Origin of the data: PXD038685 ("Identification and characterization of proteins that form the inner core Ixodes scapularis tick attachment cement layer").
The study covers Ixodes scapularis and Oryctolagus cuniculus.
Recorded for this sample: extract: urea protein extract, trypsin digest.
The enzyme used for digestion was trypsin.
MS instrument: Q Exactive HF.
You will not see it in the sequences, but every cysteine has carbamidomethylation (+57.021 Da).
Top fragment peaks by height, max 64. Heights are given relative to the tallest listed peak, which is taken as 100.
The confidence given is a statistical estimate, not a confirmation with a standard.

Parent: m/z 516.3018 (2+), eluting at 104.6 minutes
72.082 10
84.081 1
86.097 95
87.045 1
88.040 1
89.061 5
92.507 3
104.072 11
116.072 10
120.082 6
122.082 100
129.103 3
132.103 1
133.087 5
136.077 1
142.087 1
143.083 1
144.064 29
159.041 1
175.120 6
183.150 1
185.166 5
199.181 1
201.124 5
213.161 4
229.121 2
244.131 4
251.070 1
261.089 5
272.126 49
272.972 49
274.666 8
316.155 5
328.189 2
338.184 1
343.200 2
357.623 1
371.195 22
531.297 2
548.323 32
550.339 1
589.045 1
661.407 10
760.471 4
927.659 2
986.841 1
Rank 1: (carb)-DIVLPIYR
How sure: 90%
Lower-ranked matches: none close
Theoretical neutral mass: 1030.5811 Da | Precursor mass error: +7.7 ppm | Matched intensity: 50% | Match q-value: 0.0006 | Order not shown by the fragments: P5-I6
Ions assigned: immonium L/I at 86.097 | b2 at 272.126 | y4 at 548.323 | b3 at 371.195 | y5 at 661.407 | immonium V at 72.082 | y4^2 at 274.666 | y1 at 175.120 | int IV-CO at 185.166 | a2 at 244.131 | int IV at 213.161 | y6 at 760.471 | y4-NH3 at 531.297 | a3 at 343.200 | immonium Y at 136.077 | immonium D at 88.040 | b1 at 159.041 | y2 at 338.184